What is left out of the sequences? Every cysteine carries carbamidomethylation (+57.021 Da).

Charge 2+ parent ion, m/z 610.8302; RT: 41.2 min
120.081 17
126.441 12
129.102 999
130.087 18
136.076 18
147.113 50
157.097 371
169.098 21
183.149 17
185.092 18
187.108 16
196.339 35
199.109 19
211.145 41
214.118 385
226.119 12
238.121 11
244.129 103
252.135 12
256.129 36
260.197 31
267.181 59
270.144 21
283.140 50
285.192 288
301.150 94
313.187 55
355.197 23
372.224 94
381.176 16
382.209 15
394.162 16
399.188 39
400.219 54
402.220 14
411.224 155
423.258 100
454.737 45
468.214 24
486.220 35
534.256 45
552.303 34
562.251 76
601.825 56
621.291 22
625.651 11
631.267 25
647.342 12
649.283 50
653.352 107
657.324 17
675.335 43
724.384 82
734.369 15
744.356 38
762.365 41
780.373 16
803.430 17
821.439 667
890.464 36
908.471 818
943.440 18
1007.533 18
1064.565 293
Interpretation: GVGVSPATEYLK (0.99)
Formula: C55H89N13O18; Calculated monoisotopic mass: 1219.6449 Da; Matched intensity: 88%; Cleavages seen: 10 of 11; From protein: Rieske domain-containing protein (SMACR_09295, A0A8S9A1D5); Species: Sordaria macrospora; Neutral mass: 1219.646 Da; Peptide ends: one end was not made by the enzyme
Peaks accounted for:
a2: 129.10
y8: 908.47
y7: 821.44
b3: 214.12
b2: 157.10
y10: 1064.57
a4: 285.19
y7²⁺: 411.22
y5: 653.35
int. GVS: 244.13
y3: 423.26
a5: 372.22
y6: 724.38
int. PATEY: 562.25
p-H2O²⁺: 601.83
b4: 313.19
b5: 400.22
y1: 147.11
y8²⁺: 454.74
int. PATEYL: 675.34
int. PATE: 399.19
int. SPA: 256.13
y8-H2O: 890.46
y4: 552.30
y2: 260.20
int. VSPA: 355.20
int. PAT: 270.14
int. PA: 169.10
int. SP: 185.09
imm. Y: 136.08
y9: 1007.53
y1-NH3: 130.09
y7-H2O: 803.43
int. TEY: 394.16
int. VS: 187.11
b5-H2O: 382.21
y7-H2O²⁺: 402.22
int. PAT-H2O: 252.14
int. GVS-H2O: 226.12

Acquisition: The sample originates from Sordaria macrospora. The sample: strain: R19027 (wild type); genotype: wild type; genome: PRJNA391581; material: mycelium; time: 7 days; medium: BMM liquid medium; method: trypsin digestion, pH 8. The protease used was trypsin.